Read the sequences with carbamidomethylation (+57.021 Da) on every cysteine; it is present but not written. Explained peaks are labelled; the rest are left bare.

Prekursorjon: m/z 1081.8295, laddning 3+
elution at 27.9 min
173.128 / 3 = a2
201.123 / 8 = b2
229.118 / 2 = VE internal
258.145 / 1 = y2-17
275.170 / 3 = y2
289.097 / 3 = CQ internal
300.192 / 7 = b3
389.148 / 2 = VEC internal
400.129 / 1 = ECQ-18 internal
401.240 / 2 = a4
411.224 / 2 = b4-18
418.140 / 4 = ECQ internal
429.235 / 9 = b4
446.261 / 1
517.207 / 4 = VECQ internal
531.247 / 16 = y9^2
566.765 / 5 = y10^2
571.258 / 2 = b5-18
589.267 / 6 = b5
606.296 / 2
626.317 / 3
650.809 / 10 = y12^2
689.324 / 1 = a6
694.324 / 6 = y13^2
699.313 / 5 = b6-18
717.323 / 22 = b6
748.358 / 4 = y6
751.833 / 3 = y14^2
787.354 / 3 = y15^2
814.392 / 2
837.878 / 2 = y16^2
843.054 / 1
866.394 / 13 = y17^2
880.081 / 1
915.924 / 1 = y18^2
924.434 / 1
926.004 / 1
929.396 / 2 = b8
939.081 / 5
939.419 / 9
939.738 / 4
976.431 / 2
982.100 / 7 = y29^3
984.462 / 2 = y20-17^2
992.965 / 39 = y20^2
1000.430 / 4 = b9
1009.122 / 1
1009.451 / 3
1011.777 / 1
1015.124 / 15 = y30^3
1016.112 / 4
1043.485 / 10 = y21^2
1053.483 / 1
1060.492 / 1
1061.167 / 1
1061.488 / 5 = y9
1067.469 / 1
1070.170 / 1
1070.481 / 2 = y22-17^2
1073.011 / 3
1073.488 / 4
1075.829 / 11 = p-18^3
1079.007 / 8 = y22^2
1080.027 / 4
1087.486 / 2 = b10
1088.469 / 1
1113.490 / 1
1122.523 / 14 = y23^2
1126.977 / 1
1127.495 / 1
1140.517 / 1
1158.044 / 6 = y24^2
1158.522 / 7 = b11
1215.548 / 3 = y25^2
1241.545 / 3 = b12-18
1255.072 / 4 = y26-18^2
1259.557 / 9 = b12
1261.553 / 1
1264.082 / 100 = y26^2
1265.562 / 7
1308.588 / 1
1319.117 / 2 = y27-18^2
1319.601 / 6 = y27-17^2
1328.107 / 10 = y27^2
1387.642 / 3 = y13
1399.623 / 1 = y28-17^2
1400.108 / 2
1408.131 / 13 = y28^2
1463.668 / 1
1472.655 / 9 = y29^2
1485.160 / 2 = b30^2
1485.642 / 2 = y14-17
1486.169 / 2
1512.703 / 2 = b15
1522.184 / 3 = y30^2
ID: SIVECQPDASATPGVGTADSPAAPTDSRDDQK 0.99
Chemical formula: C131H211N39O55S
Bonds covered: 22 of 31
Order not fixed by the main ion series: S1-I2, P13-G14, P21-A22, P24-D26, S27-D30, Q31-K32

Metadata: The sample: run type: standard. The technique used to fragment the peptides was HCD. Source: synthetic peptides.